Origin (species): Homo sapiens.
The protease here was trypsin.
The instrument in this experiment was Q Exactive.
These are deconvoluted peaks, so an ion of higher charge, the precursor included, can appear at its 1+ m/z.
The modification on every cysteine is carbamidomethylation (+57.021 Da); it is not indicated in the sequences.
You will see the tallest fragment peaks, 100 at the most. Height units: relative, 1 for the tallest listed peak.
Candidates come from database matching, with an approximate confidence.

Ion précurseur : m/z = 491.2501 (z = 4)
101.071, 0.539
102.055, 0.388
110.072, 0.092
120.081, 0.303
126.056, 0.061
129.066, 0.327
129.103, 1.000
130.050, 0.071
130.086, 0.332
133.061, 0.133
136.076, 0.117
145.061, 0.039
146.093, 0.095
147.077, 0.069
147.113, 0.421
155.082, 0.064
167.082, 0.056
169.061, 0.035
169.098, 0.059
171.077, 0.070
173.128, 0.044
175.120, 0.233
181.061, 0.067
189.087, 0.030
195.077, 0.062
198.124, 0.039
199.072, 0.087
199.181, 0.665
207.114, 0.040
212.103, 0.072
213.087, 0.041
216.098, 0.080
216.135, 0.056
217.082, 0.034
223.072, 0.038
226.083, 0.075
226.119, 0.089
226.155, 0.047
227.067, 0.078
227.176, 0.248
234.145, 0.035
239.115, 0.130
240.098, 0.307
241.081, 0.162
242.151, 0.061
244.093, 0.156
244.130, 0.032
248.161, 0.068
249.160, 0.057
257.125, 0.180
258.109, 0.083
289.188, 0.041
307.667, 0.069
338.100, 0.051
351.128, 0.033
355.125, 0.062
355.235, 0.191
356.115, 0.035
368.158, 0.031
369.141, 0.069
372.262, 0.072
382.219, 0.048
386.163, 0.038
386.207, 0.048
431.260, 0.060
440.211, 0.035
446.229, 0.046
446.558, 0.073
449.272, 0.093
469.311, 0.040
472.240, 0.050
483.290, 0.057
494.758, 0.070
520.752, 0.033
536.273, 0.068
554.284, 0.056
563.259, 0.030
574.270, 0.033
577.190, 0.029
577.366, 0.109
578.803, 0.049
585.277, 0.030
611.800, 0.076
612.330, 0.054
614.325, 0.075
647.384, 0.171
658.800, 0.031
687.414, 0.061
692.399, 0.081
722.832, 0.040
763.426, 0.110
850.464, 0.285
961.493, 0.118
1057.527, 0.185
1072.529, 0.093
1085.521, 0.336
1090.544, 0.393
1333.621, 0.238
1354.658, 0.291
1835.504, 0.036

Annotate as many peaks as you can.
101.071	Q immonium
102.055	E immonium
129.103	y1-H2O
130.086	y1-NH3
147.113	y1
199.181	a2
216.135	y4-H2O(2+)
227.176	b2
289.188	y5(2+)
355.235	b3
382.219	y7(2+)
431.260	y4-H2O
449.272	y4
483.290	b4
554.284	y10(2+)
577.366	y5
611.800	y11(2+)
612.330	b5
692.399	y6
763.426	y7
850.464	y8
961.493	y9-H2O
1090.544	y10-NH3
1333.621	y12-NH3

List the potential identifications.
IIQQEQDQESADKSSKK (high)

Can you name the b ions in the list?
b2, b3, b4 and b5.

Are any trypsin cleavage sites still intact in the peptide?
The enzyme failed to cut after K13 and K16, giving a count of 2.

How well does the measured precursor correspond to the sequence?
The calculated value is m/z 491.2498, and the resulting error is +0.6 ppm.